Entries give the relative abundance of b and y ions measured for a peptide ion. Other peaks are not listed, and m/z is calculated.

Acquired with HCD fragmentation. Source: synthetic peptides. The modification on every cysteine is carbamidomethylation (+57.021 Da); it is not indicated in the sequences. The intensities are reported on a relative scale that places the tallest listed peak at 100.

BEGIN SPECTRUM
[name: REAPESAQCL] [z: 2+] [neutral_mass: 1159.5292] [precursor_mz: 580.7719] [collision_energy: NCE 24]
#peak_mz;Height [%];annotation
132.102;5;y1+
286.151;3;b2+
292.133;86;y2+
335.661;1;b6++
357.188;20;b3+
371.180;10;b7++
420.191;14;y3+
435.209;23;b8++
454.241;1;b4+
491.228;4;y4+
515.225;65;b9++
578.260;6;y5+
583.283;20;b5+
670.315;17;b6+
707.303;1;y6+
741.353;39;b7+
804.356;12;y7+
869.411;100;b8+
875.393;1;y8+
1029.442;8;b9+
END SPECTRUM

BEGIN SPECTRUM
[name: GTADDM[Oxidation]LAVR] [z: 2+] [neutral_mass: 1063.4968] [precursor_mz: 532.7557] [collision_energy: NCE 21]
#peak_mz;Height [%];annotation
159.076;26;b2+
175.119;32;y1+
230.114;2;b3+
274.187;22;y2+
303.176;1;y5++
345.140;13;b4+
345.224;25;y3+
360.689;4;y6++
418.203;5;y7++
453.721;100;y8++
458.309;14;y4+
460.167;6;b5+
504.245;15;y9++
605.344;13;y5+
607.203;4;b6+
720.371;23;y6+
791.324;5;b8+
835.398;46;y7+
890.392;8;b9+
906.435;42;y8+
END SPECTRUM

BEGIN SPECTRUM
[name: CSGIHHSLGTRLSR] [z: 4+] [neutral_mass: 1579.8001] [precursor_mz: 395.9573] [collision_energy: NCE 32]
#peak_mz;Height [%];annotation
175.119;30;y1+
248.070;3;b2+
262.151;4;y2+
305.091;5;b3+
342.865;34;y9+++
345.206;18;y6++
375.235;5;y3+
388.551;64;y10+++
401.748;23;y7++
426.246;5;y11+++
445.264;100;y8++
474.264;27;y13+++
513.794;99;y9++
582.323;27;y10++
889.521;3;y8+
END SPECTRUM

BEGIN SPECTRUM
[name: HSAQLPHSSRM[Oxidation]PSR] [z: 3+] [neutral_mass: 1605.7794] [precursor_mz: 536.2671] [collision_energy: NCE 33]
#peak_mz;Height [%];annotation
175.119;13;y1+
225.098;57;b2+
359.204;4;y3+
424.194;5;b4+
487.235;4;y8++
535.762;84;y9++
537.278;15;b5+
592.304;7;y10++
656.333;14;y11++
691.852;64;y12++
735.368;100;y13++
END SPECTRUM

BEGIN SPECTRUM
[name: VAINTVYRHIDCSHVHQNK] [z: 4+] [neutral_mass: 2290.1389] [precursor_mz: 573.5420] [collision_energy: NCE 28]
#peak_mz;Height [%];annotation
147.113;28;y1+
171.113;18;b2+
261.156;6;y2+
526.273;6;y4+
565.271;13;y13+++
598.294;5;y14+++
631.976;14;y15+++
669.990;63;y16+++
707.685;100;y17+++
731.364;73;y18+++
847.402;6;y13++
896.937;5;y14++
947.460;9;y15++
1004.482;8;y16++
END SPECTRUM